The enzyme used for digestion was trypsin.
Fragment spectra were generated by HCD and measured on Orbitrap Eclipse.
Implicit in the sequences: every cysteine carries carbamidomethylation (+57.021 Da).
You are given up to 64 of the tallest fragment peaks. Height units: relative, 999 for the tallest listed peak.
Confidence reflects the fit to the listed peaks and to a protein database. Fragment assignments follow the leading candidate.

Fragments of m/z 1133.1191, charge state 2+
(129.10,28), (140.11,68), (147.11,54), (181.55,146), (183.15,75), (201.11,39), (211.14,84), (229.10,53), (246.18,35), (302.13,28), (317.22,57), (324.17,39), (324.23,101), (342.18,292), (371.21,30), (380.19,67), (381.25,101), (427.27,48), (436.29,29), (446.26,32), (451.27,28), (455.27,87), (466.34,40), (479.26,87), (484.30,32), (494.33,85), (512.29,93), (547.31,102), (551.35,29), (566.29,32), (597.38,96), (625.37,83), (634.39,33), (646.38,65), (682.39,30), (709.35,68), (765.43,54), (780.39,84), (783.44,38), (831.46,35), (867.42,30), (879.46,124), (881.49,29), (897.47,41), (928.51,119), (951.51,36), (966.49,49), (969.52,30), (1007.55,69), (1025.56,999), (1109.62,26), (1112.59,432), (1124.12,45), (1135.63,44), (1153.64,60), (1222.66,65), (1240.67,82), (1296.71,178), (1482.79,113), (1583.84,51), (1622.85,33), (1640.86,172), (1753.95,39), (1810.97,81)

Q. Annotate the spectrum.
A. {"147.11": "y1 +K", "246.18": "y2 +V", "317.22": "y3 +A", "446.26": "y4 +E", "547.31": "y5 +T", "646.38": "y6 +V", "831.46": "y8 +GQ", "928.51": "y9 +P", "1025.56": "y10 +P", "1112.59": "y11 +S", "1296.71": "y12 +K(prop)", "1482.79": "y13 +W", "1583.84": "y14 +T", "1640.86": "y15 +G", "1753.95": "y16 +L", "1810.97": "y17 +G", "229.10": "b2 +MP", "342.18": "b3 +I", "455.27": "b4 +L", "512.29": "b5 +G", "625.37": "b6 +L", "682.39": "b7 +G", "783.44": "b8 +T", "969.52": "b9 +W", "1153.64": "b10 +K(prop)", "1240.67": "b11 +S", "129.10": "y1-H2O", "1007.55": "y10-H2O", "1622.85": "y15-H2O", "897.47": "y17-NH3^2", "324.17": "b3-H2O", "765.43": "b8-H2O", "951.51": "b9-H2O", "1135.63": "b10-H2O", "1222.66": "b11-H2O", "201.11": "a2", "427.27": "a4", "484.30": "a5", "597.38": "a6", "1124.12": "precursor-H2O^2", "183.15": "internal PI-CO", "211.14": "internal PI", "302.13": "internal TEA", "324.23": "internal PIL", "371.21": "internal WK(prop)", "380.19": "internal PPGQ", "381.25": "internal PILG", "479.26": "internal PPGQV", "494.33": "internal PILGL", "551.35": "internal PILGLG"}

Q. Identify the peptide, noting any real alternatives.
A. MPILGLGTWK(prop)SPPGQVTEAVK
Posterior probability: 0.90
Other contenders: none

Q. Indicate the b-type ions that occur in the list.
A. b2, b3, b4, b5, b6, b7, b8, b9, b10 and b11.

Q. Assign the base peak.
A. m/z 1025.56, ion y10, the last 10 residues (PPGQVTEAVK), charge 1+.